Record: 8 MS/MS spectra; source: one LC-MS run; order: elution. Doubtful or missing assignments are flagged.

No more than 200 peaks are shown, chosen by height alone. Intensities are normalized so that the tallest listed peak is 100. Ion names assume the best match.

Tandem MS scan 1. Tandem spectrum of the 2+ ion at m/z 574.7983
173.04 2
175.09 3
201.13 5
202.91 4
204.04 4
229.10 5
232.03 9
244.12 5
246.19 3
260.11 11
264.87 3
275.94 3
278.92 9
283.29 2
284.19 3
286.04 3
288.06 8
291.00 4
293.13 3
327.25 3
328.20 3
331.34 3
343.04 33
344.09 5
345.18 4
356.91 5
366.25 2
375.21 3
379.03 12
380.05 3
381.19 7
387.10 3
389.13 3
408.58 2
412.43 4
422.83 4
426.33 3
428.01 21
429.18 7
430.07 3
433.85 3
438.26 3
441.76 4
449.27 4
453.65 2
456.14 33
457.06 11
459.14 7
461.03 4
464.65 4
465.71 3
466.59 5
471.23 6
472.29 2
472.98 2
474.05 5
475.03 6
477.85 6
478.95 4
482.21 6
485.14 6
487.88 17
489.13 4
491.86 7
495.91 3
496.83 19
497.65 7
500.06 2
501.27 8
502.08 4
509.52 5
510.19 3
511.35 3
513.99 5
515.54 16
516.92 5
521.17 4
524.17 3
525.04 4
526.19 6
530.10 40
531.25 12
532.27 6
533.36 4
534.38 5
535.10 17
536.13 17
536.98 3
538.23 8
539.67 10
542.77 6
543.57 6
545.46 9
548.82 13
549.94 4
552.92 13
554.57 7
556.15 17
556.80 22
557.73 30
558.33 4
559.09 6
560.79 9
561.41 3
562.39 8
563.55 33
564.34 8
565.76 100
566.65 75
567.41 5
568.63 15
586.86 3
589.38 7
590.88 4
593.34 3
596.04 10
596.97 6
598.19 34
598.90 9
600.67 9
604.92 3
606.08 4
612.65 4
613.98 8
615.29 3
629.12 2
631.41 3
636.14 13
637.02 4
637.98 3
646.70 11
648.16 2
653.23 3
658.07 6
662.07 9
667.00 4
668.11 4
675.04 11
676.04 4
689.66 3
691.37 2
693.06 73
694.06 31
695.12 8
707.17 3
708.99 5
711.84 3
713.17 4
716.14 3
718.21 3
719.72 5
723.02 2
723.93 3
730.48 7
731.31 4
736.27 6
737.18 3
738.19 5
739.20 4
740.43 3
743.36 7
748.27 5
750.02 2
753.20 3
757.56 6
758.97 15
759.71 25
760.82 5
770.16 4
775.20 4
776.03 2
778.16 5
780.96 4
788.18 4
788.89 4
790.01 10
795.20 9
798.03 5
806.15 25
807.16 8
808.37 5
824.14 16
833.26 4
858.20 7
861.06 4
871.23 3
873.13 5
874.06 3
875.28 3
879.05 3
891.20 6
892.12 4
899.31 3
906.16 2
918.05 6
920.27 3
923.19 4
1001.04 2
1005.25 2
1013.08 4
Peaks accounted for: 232.03 is y2 +GR, 379.03 is y3 +M(ox), 535.10 is y5 +GV, 636.14 is y6 +T, 693.06 is y7 +G, 806.15 is y8 +I, 496.83 is y9^2 +W, 343.04 is b3 +VGW, 456.14 is b4 +I, 653.23 is b7-18, 899.31 is b9-18, 565.76 is precursor-18^2, 380.05 is y3+i, 457.06 is b4+i, 637.02 is y6+i, 694.06 is y7+i, 807.16 is y8+i
Best match: VGWIGTGVM(ox)GR (prob. 0.99)

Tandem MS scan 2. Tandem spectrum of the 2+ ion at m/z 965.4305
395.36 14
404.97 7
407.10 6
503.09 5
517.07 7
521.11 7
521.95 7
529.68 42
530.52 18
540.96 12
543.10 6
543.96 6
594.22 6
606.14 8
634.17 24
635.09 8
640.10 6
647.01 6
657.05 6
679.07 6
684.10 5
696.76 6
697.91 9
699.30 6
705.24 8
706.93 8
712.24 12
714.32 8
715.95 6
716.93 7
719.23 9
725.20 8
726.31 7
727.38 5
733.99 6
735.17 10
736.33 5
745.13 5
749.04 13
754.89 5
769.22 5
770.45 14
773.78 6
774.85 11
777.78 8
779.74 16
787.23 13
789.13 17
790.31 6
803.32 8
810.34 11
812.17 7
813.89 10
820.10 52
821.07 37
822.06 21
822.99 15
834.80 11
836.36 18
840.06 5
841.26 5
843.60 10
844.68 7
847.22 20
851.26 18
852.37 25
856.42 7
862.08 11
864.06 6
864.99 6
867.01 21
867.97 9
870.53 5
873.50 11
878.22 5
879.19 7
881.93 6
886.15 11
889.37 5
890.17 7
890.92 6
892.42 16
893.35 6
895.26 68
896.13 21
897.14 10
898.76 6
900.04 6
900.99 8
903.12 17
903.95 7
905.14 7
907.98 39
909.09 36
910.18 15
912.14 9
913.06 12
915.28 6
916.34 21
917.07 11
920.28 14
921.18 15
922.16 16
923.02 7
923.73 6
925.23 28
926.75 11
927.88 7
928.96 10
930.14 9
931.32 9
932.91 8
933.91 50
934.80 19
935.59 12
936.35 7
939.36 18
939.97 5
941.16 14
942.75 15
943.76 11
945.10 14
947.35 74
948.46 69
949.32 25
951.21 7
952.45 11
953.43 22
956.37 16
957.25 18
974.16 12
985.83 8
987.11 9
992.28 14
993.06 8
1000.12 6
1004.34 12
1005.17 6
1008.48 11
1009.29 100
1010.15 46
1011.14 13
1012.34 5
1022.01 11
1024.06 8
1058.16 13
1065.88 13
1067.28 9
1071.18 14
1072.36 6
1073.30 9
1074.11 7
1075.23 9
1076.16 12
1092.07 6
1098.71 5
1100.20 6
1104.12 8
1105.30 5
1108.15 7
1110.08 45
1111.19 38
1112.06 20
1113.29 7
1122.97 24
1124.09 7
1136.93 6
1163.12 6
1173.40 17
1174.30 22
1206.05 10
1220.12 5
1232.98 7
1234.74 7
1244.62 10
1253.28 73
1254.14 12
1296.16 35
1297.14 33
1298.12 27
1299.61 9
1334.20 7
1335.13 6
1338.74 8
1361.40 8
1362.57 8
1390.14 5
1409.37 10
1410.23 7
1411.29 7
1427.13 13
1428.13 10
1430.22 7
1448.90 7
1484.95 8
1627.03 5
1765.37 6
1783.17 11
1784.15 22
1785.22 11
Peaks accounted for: 706.93 is y6, 907.98 is y8 +SN, 1009.29 is y9 +T, 1110.08 is y10 +T, 1296.16 is y11 +W, 1409.37 is y12 +L, 705.24 is y12^2, 851.26 is y14^2 +YE, 521.11 is b4, 634.17 is b5 +L, 820.10 is b6 +W, 921.18 is b7 +T, 890.17 is y8-18, 503.09 is b4-18, 903.12 is b7-18, 606.14 is a5, 956.37 is precursor-18^2, 635.09 is b5+i, 903.95 is b7-18+i, 1010.15 is y9+i, 1111.19 is y10+i, 1297.14 is y11+i, 1410.23 is y12+i
Best match: VEYELWTTSNDEC(cam)GVK (prob. 0.99)

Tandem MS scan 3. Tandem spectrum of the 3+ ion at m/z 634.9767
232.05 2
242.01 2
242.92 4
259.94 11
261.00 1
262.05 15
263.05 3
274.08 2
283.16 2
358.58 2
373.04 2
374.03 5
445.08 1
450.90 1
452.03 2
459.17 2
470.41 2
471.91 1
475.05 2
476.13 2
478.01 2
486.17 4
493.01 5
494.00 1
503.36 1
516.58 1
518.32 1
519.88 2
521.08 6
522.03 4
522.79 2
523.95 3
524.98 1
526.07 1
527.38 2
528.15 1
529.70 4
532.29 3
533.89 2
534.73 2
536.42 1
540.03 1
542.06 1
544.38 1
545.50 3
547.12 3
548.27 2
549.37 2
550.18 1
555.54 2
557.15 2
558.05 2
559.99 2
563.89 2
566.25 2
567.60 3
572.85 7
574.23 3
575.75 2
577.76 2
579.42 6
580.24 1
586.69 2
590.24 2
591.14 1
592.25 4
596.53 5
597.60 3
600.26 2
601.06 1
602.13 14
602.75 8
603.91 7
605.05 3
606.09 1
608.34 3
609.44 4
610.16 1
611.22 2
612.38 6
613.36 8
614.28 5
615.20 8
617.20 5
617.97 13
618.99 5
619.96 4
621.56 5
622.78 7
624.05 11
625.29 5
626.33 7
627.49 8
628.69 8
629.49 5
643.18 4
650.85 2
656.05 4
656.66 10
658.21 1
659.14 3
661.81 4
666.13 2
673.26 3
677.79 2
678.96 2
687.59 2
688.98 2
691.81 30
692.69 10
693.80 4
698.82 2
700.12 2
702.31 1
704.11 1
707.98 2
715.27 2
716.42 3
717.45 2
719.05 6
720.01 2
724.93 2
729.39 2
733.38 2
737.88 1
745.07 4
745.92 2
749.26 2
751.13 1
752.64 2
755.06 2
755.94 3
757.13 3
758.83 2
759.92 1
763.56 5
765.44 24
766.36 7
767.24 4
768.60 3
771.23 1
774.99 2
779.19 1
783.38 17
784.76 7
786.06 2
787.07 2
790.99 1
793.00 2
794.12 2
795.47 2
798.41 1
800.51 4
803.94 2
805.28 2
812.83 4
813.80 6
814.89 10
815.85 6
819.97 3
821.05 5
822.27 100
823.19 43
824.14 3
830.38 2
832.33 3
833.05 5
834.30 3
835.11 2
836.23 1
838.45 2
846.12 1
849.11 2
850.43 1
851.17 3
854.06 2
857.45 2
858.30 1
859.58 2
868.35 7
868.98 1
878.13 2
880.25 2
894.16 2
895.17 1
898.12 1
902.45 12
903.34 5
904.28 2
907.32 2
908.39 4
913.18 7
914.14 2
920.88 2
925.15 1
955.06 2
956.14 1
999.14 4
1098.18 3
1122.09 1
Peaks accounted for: 262.05 is y2 +SR, 691.81 is y14^2, 765.44 is y15^2 +F, 822.27 is y16^2 +N, 902.45 is y17^2 +C(cam), 602.13 is y17^3, 259.94 is b2 +VC(cam), 592.25 is b5 +NFA, 656.66 is y13^2 or b13^2
Best match: VC(cam)NFASGLVGLGHDVDSR (prob. 0.99)

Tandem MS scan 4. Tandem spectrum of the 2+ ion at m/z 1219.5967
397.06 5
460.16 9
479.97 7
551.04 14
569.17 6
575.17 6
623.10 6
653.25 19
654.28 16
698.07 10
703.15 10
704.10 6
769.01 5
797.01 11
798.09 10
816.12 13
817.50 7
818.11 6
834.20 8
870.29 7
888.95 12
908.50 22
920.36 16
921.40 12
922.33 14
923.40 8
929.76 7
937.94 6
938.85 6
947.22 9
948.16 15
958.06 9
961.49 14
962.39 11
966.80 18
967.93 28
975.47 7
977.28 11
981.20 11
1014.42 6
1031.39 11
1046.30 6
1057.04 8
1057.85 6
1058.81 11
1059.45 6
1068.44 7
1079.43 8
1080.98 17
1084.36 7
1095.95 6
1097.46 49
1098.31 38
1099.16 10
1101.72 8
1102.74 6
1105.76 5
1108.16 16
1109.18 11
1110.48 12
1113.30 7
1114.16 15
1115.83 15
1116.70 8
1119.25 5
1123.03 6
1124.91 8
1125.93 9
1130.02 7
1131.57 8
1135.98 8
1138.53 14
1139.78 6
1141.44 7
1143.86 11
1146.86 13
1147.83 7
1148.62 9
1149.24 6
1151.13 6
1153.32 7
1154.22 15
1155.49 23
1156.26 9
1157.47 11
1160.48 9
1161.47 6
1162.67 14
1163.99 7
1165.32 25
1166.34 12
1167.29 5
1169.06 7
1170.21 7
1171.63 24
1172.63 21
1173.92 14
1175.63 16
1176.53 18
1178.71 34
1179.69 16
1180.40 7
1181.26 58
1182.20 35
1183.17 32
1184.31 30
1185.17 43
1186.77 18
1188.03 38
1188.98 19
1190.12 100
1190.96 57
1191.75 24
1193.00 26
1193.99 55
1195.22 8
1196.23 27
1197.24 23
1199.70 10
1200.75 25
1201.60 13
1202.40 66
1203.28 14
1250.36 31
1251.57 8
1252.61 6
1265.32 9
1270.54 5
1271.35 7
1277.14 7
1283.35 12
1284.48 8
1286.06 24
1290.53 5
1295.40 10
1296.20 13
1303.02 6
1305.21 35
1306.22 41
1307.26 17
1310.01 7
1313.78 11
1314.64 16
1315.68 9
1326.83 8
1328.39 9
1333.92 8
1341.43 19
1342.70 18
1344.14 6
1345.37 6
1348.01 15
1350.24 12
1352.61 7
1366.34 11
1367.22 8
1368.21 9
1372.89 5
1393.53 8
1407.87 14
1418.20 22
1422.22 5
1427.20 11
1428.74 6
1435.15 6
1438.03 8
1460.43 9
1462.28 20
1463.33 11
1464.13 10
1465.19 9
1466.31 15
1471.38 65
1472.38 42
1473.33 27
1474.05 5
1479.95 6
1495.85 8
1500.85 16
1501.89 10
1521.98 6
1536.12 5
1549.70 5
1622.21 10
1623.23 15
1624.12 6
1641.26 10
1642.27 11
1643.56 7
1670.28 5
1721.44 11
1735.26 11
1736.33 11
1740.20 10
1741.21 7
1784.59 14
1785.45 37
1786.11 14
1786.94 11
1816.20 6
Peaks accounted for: 575.17 is y5
Best match: (ac)-ALVATAEVC(cam)DANPHMIQTGELR (prob. 0.45); else none of these (prob. 0.55)

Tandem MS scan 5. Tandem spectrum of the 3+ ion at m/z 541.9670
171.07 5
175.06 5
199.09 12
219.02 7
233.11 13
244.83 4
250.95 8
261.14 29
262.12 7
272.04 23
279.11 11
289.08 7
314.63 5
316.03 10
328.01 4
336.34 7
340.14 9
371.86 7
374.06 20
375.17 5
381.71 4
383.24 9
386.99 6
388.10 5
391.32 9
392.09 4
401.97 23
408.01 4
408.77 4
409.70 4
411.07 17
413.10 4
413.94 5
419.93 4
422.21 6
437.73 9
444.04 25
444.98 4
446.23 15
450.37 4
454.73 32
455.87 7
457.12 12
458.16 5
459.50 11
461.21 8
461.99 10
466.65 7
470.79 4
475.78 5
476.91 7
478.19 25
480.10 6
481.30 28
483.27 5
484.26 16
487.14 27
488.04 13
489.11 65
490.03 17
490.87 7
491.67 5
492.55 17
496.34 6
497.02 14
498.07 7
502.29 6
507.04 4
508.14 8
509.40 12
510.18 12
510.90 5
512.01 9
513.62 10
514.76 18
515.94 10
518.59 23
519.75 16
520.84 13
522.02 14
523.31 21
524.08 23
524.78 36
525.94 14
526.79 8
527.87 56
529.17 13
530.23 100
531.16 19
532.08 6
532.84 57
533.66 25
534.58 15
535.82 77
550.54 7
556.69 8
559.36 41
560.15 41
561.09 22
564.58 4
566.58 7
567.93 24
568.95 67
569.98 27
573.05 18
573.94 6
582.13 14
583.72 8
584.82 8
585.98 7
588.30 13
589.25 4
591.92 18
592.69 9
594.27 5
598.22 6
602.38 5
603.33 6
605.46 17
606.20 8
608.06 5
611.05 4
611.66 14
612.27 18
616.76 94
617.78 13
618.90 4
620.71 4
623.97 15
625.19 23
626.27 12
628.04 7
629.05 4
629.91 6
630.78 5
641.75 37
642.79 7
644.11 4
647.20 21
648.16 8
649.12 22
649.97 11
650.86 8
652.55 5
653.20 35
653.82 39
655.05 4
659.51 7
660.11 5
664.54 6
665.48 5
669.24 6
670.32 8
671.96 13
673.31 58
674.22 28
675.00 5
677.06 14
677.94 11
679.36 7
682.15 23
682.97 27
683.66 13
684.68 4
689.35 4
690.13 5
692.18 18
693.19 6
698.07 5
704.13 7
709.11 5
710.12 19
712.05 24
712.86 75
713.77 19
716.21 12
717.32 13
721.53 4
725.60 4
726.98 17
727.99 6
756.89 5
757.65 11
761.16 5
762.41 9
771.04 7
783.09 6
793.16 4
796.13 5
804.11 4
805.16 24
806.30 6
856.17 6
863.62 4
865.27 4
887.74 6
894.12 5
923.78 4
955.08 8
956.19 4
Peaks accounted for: 175.06 is y1 +R, 289.08 is y2 +N, 401.97 is y3 +L, 489.11 is y4 +S, 560.15 is y5 +A, 647.20 is y6 +S, 761.16 is y7 +N, 454.73 is y8^2 +F, 518.59 is y9^2 +Q, 261.14 is b2 +IF, 374.06 is b3 +I, 487.14 is b4 +L, 588.30 is b5 +T, 532.84 is b9^2, 611.66 is b11^2 +AS, 559.36 is b10-18^2, 535.82 is precursor-18^3, 375.17 is b3+i, 490.03 is y4+i, 589.25 is b5+i, 648.16 is y6+i
Best match: IFILTQFNSASLNR (prob. 0.99)

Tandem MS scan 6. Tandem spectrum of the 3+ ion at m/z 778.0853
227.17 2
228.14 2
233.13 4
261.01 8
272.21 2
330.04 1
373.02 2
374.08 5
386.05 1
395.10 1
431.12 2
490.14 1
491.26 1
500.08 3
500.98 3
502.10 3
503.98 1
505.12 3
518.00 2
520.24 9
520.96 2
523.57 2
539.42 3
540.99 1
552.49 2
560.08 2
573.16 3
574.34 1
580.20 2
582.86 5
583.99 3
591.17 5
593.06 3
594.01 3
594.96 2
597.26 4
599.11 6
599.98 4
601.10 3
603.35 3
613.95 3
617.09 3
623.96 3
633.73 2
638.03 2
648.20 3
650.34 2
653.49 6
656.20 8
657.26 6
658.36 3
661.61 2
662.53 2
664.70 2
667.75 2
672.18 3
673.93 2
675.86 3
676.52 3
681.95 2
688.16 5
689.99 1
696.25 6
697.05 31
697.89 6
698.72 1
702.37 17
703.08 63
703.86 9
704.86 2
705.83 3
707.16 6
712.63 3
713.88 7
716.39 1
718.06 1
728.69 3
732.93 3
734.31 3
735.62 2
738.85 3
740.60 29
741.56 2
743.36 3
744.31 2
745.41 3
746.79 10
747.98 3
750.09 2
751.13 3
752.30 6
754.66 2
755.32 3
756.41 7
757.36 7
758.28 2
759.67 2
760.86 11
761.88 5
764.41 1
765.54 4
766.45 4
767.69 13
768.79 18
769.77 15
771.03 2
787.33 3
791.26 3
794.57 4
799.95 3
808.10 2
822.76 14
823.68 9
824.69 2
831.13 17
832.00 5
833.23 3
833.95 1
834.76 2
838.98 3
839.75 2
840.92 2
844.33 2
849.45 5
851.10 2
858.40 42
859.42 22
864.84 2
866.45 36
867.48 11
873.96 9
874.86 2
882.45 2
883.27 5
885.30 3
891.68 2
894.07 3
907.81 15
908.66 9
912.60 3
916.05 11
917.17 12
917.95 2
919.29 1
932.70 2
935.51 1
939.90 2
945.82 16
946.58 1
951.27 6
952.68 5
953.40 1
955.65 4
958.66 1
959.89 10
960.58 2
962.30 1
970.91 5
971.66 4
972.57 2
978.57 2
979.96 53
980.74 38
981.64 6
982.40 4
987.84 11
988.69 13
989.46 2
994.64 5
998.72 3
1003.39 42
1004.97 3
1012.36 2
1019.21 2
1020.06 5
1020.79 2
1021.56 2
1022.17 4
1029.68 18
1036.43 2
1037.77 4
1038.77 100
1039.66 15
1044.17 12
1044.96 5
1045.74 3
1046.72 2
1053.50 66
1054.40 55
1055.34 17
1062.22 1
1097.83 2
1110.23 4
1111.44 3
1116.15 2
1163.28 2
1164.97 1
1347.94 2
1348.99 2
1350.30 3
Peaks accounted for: 656.20 is y6, 520.24 is y14^3, 822.76 is y15^2 +S, 858.40 is y16^2 +A, 907.81 is y17^2 +V, 979.96 is y19^2 +GS, 1053.50 is y20^2 +M(ox), 703.08 is y20^3, 740.60 is y21^3 +L, 987.84 is b19^2, 1044.17 is b20^2 +I
Best match: ILM(ox)GSVASYVMSNAHVPVTIVK (prob. 0.99)

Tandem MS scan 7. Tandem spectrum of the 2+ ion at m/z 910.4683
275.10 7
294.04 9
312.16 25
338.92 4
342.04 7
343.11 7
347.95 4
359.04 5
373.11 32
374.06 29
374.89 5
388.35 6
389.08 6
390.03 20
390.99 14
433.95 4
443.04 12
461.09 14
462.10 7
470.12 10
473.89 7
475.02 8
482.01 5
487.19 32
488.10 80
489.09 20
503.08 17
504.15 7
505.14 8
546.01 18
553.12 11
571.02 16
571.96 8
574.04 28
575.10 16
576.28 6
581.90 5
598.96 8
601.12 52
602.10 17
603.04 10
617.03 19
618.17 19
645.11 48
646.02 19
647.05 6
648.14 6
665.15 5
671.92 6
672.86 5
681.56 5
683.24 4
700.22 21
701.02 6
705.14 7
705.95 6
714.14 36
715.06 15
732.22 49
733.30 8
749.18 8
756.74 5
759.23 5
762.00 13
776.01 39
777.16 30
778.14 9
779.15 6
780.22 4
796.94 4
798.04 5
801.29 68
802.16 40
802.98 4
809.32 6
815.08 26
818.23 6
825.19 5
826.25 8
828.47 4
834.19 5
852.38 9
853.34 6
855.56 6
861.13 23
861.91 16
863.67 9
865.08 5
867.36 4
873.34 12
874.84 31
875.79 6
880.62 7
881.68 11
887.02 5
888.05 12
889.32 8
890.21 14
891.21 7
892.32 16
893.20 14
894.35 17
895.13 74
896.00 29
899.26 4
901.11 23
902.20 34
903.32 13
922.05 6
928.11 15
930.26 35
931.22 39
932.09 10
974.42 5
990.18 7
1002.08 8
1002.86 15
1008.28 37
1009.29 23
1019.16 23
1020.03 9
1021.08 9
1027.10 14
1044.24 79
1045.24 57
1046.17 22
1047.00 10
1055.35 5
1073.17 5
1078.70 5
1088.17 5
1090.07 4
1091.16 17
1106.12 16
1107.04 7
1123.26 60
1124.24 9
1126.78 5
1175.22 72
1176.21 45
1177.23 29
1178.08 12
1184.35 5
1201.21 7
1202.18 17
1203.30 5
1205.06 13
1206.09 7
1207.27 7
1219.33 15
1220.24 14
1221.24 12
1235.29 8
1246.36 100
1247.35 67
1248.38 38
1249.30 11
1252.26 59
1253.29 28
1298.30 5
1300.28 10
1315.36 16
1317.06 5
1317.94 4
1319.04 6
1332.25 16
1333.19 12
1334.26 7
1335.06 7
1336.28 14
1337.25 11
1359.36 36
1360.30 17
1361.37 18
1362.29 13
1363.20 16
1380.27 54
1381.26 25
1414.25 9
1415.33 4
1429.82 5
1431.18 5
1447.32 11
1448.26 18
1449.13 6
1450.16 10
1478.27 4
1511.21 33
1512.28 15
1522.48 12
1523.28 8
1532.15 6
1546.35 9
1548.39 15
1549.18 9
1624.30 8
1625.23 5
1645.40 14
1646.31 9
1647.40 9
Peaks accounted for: 373.11 is y3 +VVR, 488.10 is y4 +D, 601.12 is y5 +L, 714.14 is y6 +L, 801.29 is y7 +S, 930.26 is y8 +E, 1044.24 is y9 +N, 1175.22 is y10 +M, 1246.36 is y11 +A, 1359.36 is y12 +L, 1522.48 is y13 +Y, 826.25 is y14^2 +E, 874.84 is y15^2 +P, 461.09 is b4, 574.04 is b5 +L, 645.11 is b6 +A, 776.01 is b7 +M, 890.21 is b8 +N, 1019.16 is b9 +E, 1106.12 is b10 +S, 1219.33 is b11 +L, 1332.25 is b12 +L, 1447.32 is b13 +D, 1546.35 is b14 +V, 1645.40 is b15 +V, 443.04 is b4-18, 1002.08 is b9-17, 1088.17 is b10-18, 1201.21 is b11-18, 1202.18 is b11-17, 1315.36 is b12-17, 546.01 is a5, 617.03 is a6, 901.11 is precursor-18^2, 489.09 is y4+i, 602.10 is y5+i, 646.02 is b6+i, 715.06 is y6+i, 802.16 is y7+i, 891.21 is b8+i, 1020.03 is b9+i, 1045.24 is y9+i, 1107.04 is b10+i, 1176.21 is y10+i, 1203.30 is b11-17+i, 1220.24 is b11+i, 1247.35 is y11+i, 1333.19 is b12+i, 1360.30 is y12+i, 1646.31 is b15+i
Best match: APEYLAMNESLLDVVR (prob. 0.99)

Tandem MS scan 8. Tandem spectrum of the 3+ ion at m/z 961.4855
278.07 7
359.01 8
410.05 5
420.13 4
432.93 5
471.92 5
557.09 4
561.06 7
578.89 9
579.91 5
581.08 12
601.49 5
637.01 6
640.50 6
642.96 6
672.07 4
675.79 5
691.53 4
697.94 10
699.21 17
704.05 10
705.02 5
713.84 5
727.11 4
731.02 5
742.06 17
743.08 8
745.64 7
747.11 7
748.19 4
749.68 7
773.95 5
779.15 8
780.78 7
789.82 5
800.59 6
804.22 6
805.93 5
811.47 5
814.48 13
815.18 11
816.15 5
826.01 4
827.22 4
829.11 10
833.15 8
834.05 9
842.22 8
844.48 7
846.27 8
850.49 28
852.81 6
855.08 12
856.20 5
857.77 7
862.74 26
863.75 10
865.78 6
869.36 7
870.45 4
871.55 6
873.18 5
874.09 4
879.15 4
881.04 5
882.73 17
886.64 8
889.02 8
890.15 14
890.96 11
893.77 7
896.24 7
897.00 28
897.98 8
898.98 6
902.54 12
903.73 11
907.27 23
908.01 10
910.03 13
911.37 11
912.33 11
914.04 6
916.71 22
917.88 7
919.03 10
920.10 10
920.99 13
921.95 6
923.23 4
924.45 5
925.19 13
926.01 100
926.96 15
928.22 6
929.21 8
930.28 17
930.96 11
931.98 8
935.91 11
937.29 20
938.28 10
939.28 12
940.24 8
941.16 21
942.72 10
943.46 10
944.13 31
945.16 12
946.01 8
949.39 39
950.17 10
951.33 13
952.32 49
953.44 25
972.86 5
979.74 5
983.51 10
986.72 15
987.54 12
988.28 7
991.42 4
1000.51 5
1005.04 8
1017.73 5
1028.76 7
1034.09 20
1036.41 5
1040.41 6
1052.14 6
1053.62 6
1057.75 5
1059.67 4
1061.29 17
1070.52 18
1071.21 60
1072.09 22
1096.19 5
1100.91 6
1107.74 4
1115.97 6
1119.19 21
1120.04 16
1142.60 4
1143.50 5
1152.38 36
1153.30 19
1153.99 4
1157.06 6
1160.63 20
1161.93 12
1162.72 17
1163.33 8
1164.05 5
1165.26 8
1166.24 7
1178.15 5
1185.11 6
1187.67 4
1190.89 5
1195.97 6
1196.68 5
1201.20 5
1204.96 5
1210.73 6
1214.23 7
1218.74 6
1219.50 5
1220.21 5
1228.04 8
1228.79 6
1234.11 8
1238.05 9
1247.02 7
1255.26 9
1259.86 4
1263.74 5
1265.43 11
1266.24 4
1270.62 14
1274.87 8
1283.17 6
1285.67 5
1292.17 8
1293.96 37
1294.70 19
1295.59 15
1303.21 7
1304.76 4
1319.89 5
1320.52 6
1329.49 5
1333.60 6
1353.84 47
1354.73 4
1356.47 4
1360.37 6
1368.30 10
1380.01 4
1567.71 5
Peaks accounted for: 278.07 is y3 +TSA, 983.51 is y9, 1070.52 is y10 +S, 1567.71 is y15, 815.18 is b15^2, 850.49 is b16^2 +A, 907.27 is b17^2 +L, 1071.21 is b20^2 +SQL, 1152.38 is b21^2 +Y, 1353.84 is b25^2, 1293.96 is b24-18^2
Best match: YGQVISENVEPVNQAALSQLYSTLTSA (prob. 0.90)

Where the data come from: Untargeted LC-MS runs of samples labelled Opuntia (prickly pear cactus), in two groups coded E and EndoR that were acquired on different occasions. Protein cleavage by trypsin. Fragmentation type: CID. Expect fragment mass errors of up to 0.5 m/z.